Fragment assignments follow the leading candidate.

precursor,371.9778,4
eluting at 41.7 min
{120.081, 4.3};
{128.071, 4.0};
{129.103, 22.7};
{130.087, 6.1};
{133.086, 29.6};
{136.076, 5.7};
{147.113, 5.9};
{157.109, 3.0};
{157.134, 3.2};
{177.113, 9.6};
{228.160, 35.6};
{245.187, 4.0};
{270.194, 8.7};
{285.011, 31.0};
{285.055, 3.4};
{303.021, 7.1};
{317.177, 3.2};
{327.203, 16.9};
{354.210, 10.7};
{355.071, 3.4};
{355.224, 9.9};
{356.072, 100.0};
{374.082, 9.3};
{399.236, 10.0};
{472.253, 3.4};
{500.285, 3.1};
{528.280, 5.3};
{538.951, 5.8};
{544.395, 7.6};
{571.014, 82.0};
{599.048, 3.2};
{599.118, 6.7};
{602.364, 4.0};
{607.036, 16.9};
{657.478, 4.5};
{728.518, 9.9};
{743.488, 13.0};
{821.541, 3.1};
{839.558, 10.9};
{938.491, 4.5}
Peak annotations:
129.10: y1-H2O
130.09: y1-NH3
147.11: y1
270.19: b2
399.24: b3
500.29: a4
528.28: b4
544.40: y4
657.48: y5
728.52: y6
839.56: y7-NH3
Peptide call: RLEETQALLRKK 90%
Mods: none; Chemical formula: C64H117N21O19; Precursor mass error: -0.9 ppm; Matched intensity: 18%; From protein: Dynactin subunit 1 (DCTN1, Q14203); Observed mass: 1483.882 Da; Residues whose order the peaks leave open: R1-L2, T5-Q6, L9-K11

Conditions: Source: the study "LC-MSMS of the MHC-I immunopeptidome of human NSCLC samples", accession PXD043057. Taxonomy: Homo sapiens. Recorded for this sample: material: lung tumor tissue; clinical group: non-small cell lung carcinoma; extract: MHC class I immunoprecipitation (W6/32), eluted peptides. The samples were not digested with a protease. Tandem mass spectra were obtained on orbitrap.